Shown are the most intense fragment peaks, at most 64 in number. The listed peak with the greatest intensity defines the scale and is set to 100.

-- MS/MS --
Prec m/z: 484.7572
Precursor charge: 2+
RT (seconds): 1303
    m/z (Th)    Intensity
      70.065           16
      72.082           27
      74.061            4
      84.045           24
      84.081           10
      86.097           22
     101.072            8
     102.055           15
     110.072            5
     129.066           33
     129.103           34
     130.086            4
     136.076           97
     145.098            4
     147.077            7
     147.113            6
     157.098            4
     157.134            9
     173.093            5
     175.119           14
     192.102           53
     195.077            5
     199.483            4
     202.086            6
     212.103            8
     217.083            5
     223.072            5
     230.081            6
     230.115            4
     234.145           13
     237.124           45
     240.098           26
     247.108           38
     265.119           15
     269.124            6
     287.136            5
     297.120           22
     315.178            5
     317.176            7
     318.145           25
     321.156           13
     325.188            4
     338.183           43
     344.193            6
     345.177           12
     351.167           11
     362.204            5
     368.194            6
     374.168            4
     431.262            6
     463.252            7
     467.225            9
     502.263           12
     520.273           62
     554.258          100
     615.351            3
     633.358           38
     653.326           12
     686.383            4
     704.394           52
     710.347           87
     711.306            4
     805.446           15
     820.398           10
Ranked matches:
  YTAIGTQSK [99%]
PTMs: none
Error: +2.5 ppm
Matched intensity: 51%
Protein match: Peptidase T (pepT, A0A0B7GVF1)
Assignments: [(136.076, "immonium Y"), (520.273, "y5"), (704.394, "y7"), (237.124, "a2"), (633.358, "y6"), (247.108, "b2-18"), (129.103, "y1-18"), (318.145, "b3-18"), (84.045, "immonium Q-17"), (86.097, "immonium L/I"), (265.119, "b2"), (805.446, "y8"), (234.145, "y2"), (345.177, "y3-17"), (502.263, "y5-18"), (84.081, "immonium K-17"), (212.103, "int. TQ-18"), (101.072, "immonium Q"), (463.252, "y4"), (344.193, "y3-18"), (269.124, "int. GTQ-18"), (147.113, "y1"), (362.204, "y3"), (173.093, "int. TA"), (287.136, "int. GTQ"), (686.383, "y7-18"), (130.086, "y1-17"), (145.098, "int. TA-28"), (230.115, "int. TQ"), (74.061, "immonium T"), (374.168, "int. GTQS"), (615.351, "y6-18")]
Looks chimeric with: EQGVSEYR/2 at m/z 484.23, with y1 175.119, y2 338.183, y3 467.225, y4 554.258, y5 653.326, y6 710.347

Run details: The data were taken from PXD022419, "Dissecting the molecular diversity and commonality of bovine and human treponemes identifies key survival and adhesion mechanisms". Sample details: organism: Treponema phagedenis; material: cell pellet. For digestion, trypsin was used. Measured on Q Exactive.